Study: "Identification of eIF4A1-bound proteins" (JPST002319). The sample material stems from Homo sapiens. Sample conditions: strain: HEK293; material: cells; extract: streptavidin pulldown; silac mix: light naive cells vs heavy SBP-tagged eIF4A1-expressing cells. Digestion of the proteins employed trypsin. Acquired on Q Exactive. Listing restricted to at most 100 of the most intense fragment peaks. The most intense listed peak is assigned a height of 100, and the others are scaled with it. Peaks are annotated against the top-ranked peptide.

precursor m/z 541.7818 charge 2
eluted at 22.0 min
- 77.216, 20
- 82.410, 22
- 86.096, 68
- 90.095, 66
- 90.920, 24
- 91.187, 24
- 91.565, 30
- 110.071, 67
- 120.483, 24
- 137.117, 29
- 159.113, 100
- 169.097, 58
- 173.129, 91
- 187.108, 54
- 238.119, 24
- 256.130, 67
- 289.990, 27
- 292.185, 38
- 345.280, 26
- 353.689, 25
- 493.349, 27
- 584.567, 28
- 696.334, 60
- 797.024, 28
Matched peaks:
  292.185 y2 +HK(+8.01)
  696.334 y6
  187.108 b2 +VS
  137.117 y1-H2O
  169.097 b2-H2O
  256.130 b3-H2O
  159.113 a2
  86.096 imm L/I
  110.071 imm H
What it could be:
1. VSSLDTSTHK(+8.01): 60%